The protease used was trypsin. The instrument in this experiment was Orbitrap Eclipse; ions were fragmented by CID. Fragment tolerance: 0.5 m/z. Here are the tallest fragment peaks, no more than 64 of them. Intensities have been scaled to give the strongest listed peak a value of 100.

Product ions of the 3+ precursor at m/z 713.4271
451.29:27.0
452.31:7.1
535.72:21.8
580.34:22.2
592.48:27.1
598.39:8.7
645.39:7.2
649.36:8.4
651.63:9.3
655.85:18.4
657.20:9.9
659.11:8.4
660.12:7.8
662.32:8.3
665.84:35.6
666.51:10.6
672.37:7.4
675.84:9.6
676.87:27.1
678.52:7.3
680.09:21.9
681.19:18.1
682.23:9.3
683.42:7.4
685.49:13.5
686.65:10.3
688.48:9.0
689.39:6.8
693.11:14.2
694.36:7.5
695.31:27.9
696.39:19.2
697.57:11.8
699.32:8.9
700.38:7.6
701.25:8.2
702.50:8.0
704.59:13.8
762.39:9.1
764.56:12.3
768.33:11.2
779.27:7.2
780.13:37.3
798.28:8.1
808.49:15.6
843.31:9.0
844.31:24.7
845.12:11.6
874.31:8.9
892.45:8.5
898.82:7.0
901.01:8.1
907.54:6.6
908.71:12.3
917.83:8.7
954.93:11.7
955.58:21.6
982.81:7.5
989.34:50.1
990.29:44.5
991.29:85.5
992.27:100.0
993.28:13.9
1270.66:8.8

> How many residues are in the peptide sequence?
10 residues.

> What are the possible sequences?
[TMTpro]-FK[TMTpro]GEIFLDEK[TMTpro]
Reliability: 99%
Other candidates: -

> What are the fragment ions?
451.29: y1, 452.31: b1, 580.34: y2, 592.48: b5 2+, 665.84: b6 2+, 695.31: y3, 780.13: b8 2+, 808.49: y4, 844.31: y9 2+ or b9 2+, 955.58: y5

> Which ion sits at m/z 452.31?
m/z 452.31 corresponds to b1, i.e. the first residue (F), charge 1+.

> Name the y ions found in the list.
y1, y2, y3, y4 and y5.

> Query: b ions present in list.
b1, b5, b6 and b8.